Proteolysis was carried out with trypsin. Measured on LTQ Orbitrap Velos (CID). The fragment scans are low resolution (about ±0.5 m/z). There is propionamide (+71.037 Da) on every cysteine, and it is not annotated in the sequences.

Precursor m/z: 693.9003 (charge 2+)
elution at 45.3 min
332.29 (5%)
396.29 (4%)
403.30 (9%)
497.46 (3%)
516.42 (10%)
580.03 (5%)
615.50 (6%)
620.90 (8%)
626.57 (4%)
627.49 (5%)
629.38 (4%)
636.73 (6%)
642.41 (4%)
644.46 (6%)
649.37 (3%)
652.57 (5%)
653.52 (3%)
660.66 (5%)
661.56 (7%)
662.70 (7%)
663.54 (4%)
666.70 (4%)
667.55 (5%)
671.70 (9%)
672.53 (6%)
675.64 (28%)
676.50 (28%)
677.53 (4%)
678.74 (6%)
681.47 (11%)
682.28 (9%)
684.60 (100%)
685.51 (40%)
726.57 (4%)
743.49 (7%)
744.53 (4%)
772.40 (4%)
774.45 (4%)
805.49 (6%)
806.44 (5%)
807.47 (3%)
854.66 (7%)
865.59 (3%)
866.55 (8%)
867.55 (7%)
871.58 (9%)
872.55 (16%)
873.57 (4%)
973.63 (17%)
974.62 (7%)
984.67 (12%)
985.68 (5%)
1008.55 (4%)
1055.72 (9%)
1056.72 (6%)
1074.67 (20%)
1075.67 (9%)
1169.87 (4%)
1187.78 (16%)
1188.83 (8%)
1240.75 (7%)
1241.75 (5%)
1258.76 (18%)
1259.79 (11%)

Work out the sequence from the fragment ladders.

At charge 2+, a precursor m/z of 693.9003 gives a neutral mass of 1385.786 Da.

The y series goes from the C-terminus, and its starting value is water plus a proton (19.018):
y? 332.29: +313.27 = an unassigned stretch
y? 403.30: +71.01 = A
y? 516.42: +113.12 = L/I
y? 615.50: +99.08 = V
y? 743.49: +127.99 = K/Q
y? 872.55: +129.06 = E
y? 973.63: +101.08 = T
y? 1074.67: +101.04 = T
y? 1187.78: +113.11 = L/I
y? 1258.76: +70.98 = A
Difference between MH+ and the last y ion: 128.03 = K/Q

b series, N-terminal end first, starting from the mass of a proton (1.007):
b? 644.46: +643.45 = an unassigned stretch
b? 772.40: +127.94 = K/Q
b? 871.58: +99.18 = V
b? 984.67: +113.09 = L/I
b? 1055.72: +71.05 = A
Step from the last b ion to MH+ less water: 313.06 = an unassigned stretch

Combined: (K/Q)ALTTE(K/Q)VLA<gap 313.27>. These steps give only the mass of each gap. Each L may be isoleucine.

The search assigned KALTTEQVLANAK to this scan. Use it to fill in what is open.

- NAK: calculated 313.175, observed 313.27
Peptide mass: 1385.788 Da (calculated).

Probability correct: 0.99
Identified fragments: 684.60 is precursor-18^2, 1074.67 is y10, 1258.76 is y12, 973.63 is y9, 872.55 is y8, 1187.78 is y11, 984.67 is b9, 1259.79 is y12 M+1, 516.42 is y5, 871.58 is b8, 1055.72 is b10, 403.30 is y4, 1075.67 is y10 M+1, 620.90 is b12^2 or y12-18^2, 1188.83 is y11 M+1, 974.62 is y9 M+1, 743.49 is y7, 615.50 is y6, 644.46 is b6, 985.68 is b9 M+1, 332.29 is y3, 627.49 is b6-17, 873.57 is y8 M+1, 396.29 is b4-18, 772.40 is b7, 726.57 is y7-17, 497.46 is b5-18